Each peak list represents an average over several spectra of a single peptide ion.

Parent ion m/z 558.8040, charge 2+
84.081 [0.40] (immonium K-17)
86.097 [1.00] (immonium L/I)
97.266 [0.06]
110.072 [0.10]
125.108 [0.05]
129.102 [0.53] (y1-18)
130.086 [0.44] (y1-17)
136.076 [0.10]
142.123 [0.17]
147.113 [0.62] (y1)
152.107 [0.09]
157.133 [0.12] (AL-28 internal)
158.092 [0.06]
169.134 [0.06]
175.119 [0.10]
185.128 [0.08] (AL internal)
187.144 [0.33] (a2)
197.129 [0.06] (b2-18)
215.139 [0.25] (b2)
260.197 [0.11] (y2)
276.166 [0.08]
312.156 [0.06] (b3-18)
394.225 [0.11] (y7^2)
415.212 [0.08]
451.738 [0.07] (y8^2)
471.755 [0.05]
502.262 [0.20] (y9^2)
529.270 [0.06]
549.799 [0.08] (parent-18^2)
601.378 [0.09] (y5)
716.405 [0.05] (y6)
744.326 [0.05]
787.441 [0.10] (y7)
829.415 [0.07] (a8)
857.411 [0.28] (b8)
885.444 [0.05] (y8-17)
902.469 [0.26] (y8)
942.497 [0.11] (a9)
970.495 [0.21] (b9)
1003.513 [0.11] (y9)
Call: LTDADRNALK - firm
Modifications: none
Molecular formula: C46H81N15O17
Theoretical neutral mass: 1115.5935 Da
Explained intensity: 84%
Cleavages seen: 7 of 9

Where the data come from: The specimen is from Escherichia coli. The data were collected using HCD fragmentation.